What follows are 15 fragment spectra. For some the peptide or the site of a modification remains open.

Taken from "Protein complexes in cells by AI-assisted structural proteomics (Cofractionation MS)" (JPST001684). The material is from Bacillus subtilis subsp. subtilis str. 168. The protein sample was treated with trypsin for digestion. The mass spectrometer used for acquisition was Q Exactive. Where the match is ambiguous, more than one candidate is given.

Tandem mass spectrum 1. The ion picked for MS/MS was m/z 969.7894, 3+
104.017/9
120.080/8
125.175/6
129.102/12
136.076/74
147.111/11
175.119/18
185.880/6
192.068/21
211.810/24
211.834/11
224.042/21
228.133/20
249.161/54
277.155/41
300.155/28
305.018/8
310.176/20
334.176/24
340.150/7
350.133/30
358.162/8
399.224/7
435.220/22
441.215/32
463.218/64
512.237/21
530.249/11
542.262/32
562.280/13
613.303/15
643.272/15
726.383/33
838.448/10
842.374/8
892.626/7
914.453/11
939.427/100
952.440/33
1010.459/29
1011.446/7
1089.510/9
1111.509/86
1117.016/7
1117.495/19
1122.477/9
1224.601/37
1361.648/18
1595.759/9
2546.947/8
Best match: IYGEIVGYGSTGDAYHITAPAQD[Dehydrated]GEGGAR - doubtful
Ions assigned:
imm(Y): 136.076
y1: 175.119
a2: 249.161
b2: 277.155
int GEI: 300.155
b3: 334.176
int YGE: 350.133
int GEIV: 399.224
a4: 435.220
b4: 463.218
y7: 643.272
y9: 842.374
y10: 939.427
y11: 1010.459
y12: 1111.509
y23++: 1117.016
y13: 1224.601
y14: 1361.648
y16: 1595.759

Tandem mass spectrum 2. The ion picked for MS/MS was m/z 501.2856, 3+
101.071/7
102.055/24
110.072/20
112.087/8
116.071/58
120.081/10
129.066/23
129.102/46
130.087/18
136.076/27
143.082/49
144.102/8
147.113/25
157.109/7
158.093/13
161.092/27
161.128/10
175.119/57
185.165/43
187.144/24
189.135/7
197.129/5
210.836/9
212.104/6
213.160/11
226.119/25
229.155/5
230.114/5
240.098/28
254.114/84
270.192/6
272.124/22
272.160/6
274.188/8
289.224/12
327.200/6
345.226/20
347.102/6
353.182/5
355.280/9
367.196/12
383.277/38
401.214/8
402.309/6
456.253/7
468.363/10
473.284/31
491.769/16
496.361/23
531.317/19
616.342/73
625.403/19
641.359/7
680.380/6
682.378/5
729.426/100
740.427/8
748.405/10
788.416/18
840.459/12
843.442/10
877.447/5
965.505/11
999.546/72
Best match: RLLIEEGC[+71.0371]DIK[+14.0157]K - tentative
Ions assigned:
imm(E): 102.055
imm(R-NH3): 112.087
y1-H2O: 129.102
y1-NH3: 130.087
y1: 147.113
b2: 270.192
y2: 289.224
a3: 355.280
b3: 383.277
y3: 402.309
a4: 468.363
b4: 496.361
b5: 625.403
y6: 748.405
y7: 877.447

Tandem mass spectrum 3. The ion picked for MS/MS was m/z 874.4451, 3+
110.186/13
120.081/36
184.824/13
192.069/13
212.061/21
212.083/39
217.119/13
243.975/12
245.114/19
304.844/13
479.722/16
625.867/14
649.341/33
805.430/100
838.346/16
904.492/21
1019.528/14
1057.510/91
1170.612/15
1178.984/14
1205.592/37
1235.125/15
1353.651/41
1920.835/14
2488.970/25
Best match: TE[Methyl]LKNDENVLVFGEDVGVNGGVFR - doubtful
Ions assigned:
imm(F): 120.081
a2: 217.119
b2: 245.114
b8++: 479.722
y6: 649.341
y8: 805.430
y9: 904.492
y10: 1019.528
b9: 1057.510
b10: 1170.612
y12: 1205.592

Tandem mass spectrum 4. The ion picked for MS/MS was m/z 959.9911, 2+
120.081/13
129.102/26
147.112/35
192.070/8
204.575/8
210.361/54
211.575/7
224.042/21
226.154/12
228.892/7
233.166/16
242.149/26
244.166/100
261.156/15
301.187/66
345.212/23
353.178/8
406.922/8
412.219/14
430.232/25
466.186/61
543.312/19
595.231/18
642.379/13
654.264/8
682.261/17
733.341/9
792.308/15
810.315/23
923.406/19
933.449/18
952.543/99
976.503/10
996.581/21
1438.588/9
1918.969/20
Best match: AGLAEESQIPNVVLETPK and an aluminium ion in place of three protons (+23.958 Da), position not fixed by the fragments - fairly confident
Ions assigned:
y1-H2O: 129.102
y1: 147.112
y2-H2O: 226.154
b3: 242.149
y2: 244.166
y3: 345.212
b5: 466.186
b6: 595.231
a7: 654.264
b7: 682.261
b8-H2O: 792.308
b8: 810.315
b9: 923.406
y9: 996.581
p: 1918.969

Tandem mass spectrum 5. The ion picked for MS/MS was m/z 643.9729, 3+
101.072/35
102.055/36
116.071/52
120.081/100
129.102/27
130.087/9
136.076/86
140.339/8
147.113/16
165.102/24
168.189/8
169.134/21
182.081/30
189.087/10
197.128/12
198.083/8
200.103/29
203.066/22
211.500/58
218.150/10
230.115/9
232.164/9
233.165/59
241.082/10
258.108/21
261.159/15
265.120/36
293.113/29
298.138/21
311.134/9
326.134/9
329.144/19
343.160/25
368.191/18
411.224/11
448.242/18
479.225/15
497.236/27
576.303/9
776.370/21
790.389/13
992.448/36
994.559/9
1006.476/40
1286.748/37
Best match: QAEPAAQEVSEE[Methyl]AQSE[Methyl]AK - tentative / QAEPAAQEVSE[Methyl]EAQSE[Methyl]AK - doubtful / QAEPAAQE[Methyl]VSEEAQSE[Methyl]AK - doubtful
Ions assigned (first sequence):
a1: 101.072
imm(E): 102.055
y1-H2O: 129.102
y1-NH3: 130.087
y1: 147.113
b2: 200.103
y2: 218.150
int AEP: 298.138
b3-H2O: 311.134
b3: 329.144
int E[Methyl]AQ: 343.160
int PAAQ: 368.191
y4: 448.242
b5-H2O: 479.225
b5: 497.236
y5: 576.303
y7: 790.389
y9: 1006.476

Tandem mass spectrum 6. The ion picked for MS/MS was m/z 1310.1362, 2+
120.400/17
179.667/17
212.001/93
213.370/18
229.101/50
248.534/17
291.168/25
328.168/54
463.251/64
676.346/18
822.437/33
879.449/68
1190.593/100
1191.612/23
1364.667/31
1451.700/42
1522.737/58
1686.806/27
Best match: ITSPMVGTFYASSSPE[Methyl]AGPYVTAGSK - tentative
Ions assigned:
int PM: 229.101
y3: 291.168
int PMV: 328.168
y5: 463.251
y8: 822.437
y9: 879.449
y12: 1190.593
y14: 1364.667
y15: 1451.700
y16: 1522.737

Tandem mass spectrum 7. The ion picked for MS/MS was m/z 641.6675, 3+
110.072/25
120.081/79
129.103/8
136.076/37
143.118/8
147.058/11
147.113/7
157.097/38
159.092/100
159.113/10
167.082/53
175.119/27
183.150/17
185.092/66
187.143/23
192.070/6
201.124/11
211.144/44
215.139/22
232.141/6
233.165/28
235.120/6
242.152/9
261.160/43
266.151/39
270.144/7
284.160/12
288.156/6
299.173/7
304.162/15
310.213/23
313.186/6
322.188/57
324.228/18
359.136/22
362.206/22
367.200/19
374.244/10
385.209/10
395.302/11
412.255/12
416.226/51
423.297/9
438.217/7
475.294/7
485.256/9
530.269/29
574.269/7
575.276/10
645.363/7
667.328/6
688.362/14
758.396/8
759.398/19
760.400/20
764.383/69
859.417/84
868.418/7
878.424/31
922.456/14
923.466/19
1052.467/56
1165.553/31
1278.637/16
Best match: PSVTLFILC[+71.0371]NPHNPSGR - fairly confident
Ions assigned:
imm(H): 110.072
imm(F): 120.081
a2: 157.097
b2-H2O: 167.082
y1: 175.119
b2: 185.092
int TL-CO: 187.143
int VT: 201.124
int TL: 215.139
y2: 232.141
int LF-CO: 233.165
int PH: 235.120
int LF: 261.160
b3-H2O: 266.151
int SVT-H2O: 270.144
b3: 284.160
int SVT: 288.156
int TLF: 362.206
b4-H2O: 367.200
int LFI: 374.244
b4: 385.209
y4: 416.226
int TLFI: 475.294
y5: 530.269
b6: 645.363
y6: 667.328
b12-H2O++: 688.362
y7: 764.383
y8: 878.424
y9: 1052.467
y10: 1165.553
y11: 1278.637

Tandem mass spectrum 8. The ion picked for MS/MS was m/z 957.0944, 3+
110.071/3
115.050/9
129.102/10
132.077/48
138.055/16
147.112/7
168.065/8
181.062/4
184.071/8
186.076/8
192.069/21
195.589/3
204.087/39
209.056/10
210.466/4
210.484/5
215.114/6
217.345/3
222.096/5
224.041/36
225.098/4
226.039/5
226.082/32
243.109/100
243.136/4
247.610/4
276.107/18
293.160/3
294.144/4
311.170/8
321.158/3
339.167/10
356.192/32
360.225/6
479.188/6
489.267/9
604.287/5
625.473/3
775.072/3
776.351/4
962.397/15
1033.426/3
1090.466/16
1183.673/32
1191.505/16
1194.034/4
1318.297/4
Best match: NQLEGGNGSVVHSGDNLTGAGEGDDENVK - fairly confident
PTMs: none
Matched intensity: 47%
Cleavages seen: 11 of 28
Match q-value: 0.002
Ions assigned:
imm(H): 110.071
int GG: 115.050
y1-H2O: 129.102
y1: 147.112
a2: 215.114
b2-H2O: 225.098
b2-NH3: 226.082
b2: 243.109
b3-NH3: 339.167
b3: 356.192
y3: 360.225
y4: 489.267
y5: 604.287
y7: 776.351
y9: 962.397
y10: 1033.426
y11: 1090.466
y12: 1191.505

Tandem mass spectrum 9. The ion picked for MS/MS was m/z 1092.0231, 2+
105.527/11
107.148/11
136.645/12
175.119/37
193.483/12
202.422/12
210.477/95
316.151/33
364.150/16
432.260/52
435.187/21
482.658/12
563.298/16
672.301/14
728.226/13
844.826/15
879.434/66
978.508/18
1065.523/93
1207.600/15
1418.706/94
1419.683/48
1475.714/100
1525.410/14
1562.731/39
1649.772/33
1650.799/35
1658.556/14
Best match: not identified

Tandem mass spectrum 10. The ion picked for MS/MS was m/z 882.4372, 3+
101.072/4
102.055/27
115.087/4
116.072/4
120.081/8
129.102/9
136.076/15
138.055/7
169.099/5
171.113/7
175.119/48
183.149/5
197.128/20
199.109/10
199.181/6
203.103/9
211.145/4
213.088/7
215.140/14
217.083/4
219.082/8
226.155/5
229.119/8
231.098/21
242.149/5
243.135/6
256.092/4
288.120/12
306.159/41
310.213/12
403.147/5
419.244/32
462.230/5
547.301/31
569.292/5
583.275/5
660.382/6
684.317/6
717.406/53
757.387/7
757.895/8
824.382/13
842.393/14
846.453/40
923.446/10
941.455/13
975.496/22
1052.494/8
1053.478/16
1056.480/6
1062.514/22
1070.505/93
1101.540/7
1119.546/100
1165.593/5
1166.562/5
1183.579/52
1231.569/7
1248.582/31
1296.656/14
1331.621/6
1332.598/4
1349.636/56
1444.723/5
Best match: TPINE[Methyl]DGTVEIITEGSEEGLQIMR - leaning
Ions assigned:
imm(Q): 101.072
imm(E): 102.055
a2: 171.113
y1: 175.119
int PI-CO: 183.149
int IT-H2O: 197.128
b2: 199.109
int TE-CO: 203.103
int PI: 211.145
int TE-H2O: 213.088
int IT: 215.140
int SE: 217.083
int VE: 229.119
int TE: 231.098
int LQ: 242.149
int EI: 243.135
int TEG: 288.120
y2: 306.159
int EGSE: 403.147
y3: 419.244
y4: 547.301
b5: 569.292
int PINE[Methyl]D: 583.275
y5: 660.382
b6: 684.317
y6: 717.406
b8-H2O: 824.382
b8: 842.393
y7: 846.453
b9-H2O: 923.446
b9: 941.455
y8: 975.496
b10-H2O: 1052.494
b10-NH3: 1053.478
y9: 1062.514
b10: 1070.505
y10-H2O: 1101.540
y10: 1119.546
b11-H2O: 1165.593
b11-NH3: 1166.562
b11: 1183.579
y11-NH3: 1231.569
y11: 1248.582
b12: 1296.656
y12-H2O: 1331.621
y12-NH3: 1332.598
y12: 1349.636
y13-H2O: 1444.723

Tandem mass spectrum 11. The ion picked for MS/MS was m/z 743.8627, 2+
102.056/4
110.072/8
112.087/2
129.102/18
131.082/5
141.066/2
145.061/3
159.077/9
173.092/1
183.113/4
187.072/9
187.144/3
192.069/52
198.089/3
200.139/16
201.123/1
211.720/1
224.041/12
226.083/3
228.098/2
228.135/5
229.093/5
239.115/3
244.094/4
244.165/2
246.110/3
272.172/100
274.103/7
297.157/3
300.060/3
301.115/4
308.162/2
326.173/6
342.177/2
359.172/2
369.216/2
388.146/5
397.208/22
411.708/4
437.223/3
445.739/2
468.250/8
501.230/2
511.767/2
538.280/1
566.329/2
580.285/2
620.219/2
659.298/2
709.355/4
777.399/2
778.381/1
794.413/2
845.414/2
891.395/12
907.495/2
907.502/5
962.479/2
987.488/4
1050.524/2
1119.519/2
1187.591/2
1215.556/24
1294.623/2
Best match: none found

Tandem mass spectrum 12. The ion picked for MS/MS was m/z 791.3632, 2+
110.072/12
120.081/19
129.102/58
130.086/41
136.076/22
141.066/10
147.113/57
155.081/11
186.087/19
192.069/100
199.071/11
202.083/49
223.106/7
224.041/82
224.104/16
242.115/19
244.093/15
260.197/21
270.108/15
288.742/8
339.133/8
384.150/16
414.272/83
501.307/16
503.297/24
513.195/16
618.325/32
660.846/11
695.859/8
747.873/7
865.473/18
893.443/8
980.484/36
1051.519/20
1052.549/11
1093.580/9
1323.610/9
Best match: ESANEASFQN[Deamidated]GWLK - confident
PTMs: deamidation on N10
Matched intensity: 41%
Cleavages seen: 7 of 13
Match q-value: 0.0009
Ions assigned:
imm(F): 120.081
y1-H2O: 129.102
y1-NH3: 130.086
y1: 147.113
b2-H2O: 199.071
y2: 260.197
b3-H2O: 270.108
b4-H2O: 384.150
y4: 503.297
b5-H2O: 513.195
y5: 618.325
y7: 893.443
y8: 980.484
y9: 1051.519

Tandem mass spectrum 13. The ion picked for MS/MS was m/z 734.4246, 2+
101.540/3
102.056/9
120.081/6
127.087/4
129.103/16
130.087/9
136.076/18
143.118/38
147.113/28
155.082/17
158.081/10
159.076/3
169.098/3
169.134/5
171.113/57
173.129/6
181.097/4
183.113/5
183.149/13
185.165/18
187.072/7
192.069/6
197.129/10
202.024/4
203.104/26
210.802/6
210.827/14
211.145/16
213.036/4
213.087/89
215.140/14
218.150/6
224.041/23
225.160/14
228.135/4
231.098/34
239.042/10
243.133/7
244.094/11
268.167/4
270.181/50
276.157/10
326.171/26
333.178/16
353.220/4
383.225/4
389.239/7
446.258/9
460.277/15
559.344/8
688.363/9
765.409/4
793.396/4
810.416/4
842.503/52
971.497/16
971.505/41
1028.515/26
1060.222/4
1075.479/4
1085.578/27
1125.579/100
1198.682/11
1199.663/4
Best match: no peptide assigned

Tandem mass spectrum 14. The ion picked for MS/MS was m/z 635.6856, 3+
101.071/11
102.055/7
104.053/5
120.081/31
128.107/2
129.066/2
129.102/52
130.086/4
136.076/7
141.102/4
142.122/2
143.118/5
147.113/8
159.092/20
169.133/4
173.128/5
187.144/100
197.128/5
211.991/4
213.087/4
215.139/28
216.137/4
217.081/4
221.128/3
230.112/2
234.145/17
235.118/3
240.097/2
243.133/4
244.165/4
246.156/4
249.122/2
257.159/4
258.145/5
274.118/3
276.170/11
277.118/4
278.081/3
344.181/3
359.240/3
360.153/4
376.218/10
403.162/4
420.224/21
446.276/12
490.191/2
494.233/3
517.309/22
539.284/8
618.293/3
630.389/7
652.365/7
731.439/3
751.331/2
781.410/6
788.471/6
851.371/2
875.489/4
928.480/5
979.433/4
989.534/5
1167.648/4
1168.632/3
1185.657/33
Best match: TLETFKPVNSGTLASLGR[Methyl] - fairly confident
PTMs: methylation on R18
Matched intensity: 54%
Cleavages seen: 12 of 17
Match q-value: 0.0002
Ions assigned:
imm(E): 102.055
imm(F): 120.081
a2: 187.144
b2-H2O: 197.128
b2: 215.139
int TF-CO: 221.128
int LE: 243.133
y2: 246.156
int TF: 249.122
int SLG: 258.145
int FK: 276.170
b3: 344.181
y3: 359.240
int NSGT: 360.153
y4: 446.276
y5: 517.309
y6: 630.389
y7: 731.439
y8: 788.471
y9: 875.489
y10: 989.534
y12-H2O: 1167.648
y12-NH3: 1168.632
y12: 1185.657

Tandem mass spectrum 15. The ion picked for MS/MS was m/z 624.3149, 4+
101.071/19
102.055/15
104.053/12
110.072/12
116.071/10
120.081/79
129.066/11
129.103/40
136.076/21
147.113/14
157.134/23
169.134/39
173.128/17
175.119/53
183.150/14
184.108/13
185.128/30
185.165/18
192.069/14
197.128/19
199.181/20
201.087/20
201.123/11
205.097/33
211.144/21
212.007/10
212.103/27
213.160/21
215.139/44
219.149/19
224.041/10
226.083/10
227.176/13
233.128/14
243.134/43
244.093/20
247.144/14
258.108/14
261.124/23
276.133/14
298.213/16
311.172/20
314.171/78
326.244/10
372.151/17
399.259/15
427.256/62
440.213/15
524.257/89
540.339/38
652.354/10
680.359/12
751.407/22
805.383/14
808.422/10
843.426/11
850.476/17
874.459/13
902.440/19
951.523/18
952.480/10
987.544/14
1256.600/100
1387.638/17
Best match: IEALLPVNEQMPNE[Methyl]SYKPHDR - fairly confident
PTMs: methylation on E14
Matched intensity: 68%
Cleavages seen: 10 of 20
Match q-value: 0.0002
Ions assigned:
imm(Q): 101.071
imm(E): 102.055
imm(M): 104.053
imm(H): 110.072
imm(Y): 136.076
int AL-CO: 157.134
int PV-CO: 169.134
y1: 175.119
int LP-CO: 183.150
int PN-CO: 184.108
int AL: 185.128
int PV: 197.128
int LL-CO: 199.181
int EA: 201.087
y3-H2O++: 205.097
int LP: 211.144
int PN: 212.103
a2: 215.139
int NE-H2O: 226.083
int LL: 227.176
b2: 243.134
int NE: 244.093
int EQ: 258.108
int ALL: 298.213
int PVN: 311.172
b3: 314.171
int NEQ: 372.151
a4: 399.259
b4: 427.256
int PVNE: 440.213
y4: 524.257
b5: 540.339
y5: 652.354
y7: 902.440
y10: 1256.600
y11: 1387.638